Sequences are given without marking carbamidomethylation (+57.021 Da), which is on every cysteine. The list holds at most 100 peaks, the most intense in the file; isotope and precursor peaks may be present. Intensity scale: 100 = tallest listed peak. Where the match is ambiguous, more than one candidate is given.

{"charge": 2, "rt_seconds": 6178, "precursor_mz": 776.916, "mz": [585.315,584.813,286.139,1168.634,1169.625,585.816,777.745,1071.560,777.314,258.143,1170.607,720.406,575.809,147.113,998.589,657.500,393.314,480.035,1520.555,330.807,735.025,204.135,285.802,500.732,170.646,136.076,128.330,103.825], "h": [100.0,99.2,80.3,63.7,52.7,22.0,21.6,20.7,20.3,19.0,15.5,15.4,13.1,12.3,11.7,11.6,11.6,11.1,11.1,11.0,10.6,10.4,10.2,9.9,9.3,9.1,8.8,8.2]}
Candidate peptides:
* GDIVPPVGLKDEEGK [highly likely]
Formula: C68H113N17O24
Monoisotopic mass: 1551.8144 Da
Matched intensity: 63%
Cleavages seen: 5 of 14
Ion assignments: y11 2+ isotope (585.315), y11 2+ (584.813), b3 (286.139), y11 (1168.634), y11 2+ 2nd isotope (585.816), y10 (1071.560), a3 (258.143), y11-H2O 2+ (575.809), y1 (147.113), y2 (204.135)

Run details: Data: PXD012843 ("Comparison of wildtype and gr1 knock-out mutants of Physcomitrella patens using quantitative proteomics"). In terms of species, the sample is from Physcomitrium patens. The study asks how loss of the plastid/mitochondrial glutathione reductase GR1 affects the moss proteome and redox balance. Wild-type background (redox sensor line) and gr1 knockout protonema were metabolically labelled with 15N and mixed, under low light or after 1 h of high light, with one label swap per light condition. Sample details: material: protonema; treatment: high light; time: 1 h; mixed genotypes: wild type background (plastid roGFP2 sensor line) and gr1 knockout. Proteins were proteolysed with trypsin. Acquired on Q Exactive with HCD.